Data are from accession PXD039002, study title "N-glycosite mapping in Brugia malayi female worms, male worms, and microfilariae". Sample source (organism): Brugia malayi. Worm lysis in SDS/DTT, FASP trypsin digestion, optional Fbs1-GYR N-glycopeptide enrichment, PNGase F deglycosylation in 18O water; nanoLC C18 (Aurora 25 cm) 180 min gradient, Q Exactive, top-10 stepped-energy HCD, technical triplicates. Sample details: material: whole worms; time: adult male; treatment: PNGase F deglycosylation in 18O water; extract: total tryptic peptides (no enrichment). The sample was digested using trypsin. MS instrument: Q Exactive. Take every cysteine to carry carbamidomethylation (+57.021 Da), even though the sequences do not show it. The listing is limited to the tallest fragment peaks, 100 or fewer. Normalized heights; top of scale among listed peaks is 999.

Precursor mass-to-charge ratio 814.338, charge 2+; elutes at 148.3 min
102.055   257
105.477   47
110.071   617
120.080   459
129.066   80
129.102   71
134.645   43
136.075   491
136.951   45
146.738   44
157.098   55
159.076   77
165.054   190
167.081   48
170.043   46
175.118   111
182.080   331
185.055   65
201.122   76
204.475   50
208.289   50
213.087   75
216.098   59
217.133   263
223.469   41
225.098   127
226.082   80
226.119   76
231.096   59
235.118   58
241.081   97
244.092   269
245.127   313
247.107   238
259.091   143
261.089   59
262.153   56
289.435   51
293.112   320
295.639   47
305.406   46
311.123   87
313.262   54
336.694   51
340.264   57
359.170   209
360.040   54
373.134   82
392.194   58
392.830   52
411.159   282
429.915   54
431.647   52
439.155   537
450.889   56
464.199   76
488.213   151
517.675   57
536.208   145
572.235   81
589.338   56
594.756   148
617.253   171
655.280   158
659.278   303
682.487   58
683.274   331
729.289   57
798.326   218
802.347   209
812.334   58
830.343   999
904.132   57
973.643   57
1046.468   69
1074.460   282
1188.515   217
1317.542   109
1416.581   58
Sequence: DADHPFFPFNEEY
Estimated probability: 99%
Runners-up: -
Modifications: none | Chemical formula: C77H94N16O24 | Intensity explained: 76% | Taxon: Brugia malayi | Measured neutral mass: 1626.661 Da | Stretches of unproven order: D1-H4
Peaks accounted for: y1 182.08, y2 311.12, y6 798.33, b4 439.16, b5 536.21, b6 683.27, b7 830.34, b8(2+) 464.20, b9 1074.46, b10 1188.52, b10(2+) 594.76, b11 1317.54, b11(2+) 659.28, y2-H2O 293.11, y10-NH3(2+) 655.28, b7-H2O 812.33, a2 159.08, a4 411.16, a7 802.35, a9 1046.47, internal-NE-CO 216.10, internal-PF-CO 217.13, internal-NE-H2O 226.08, internal-EE-CO 231.10, internal-HP 235.12, internal-EE-H2O 241.08, internal-NE 244.09, internal-PF 245.13, internal-EE 259.09, internal-PFN 359.17, internal-NEE 373.13, internal-PFF 392.19, internal-PFNE 488.21, internal-PFNEE 617.25, immonium E 102.06, immonium H 110.07, immonium F 120.08, immonium Y 136.08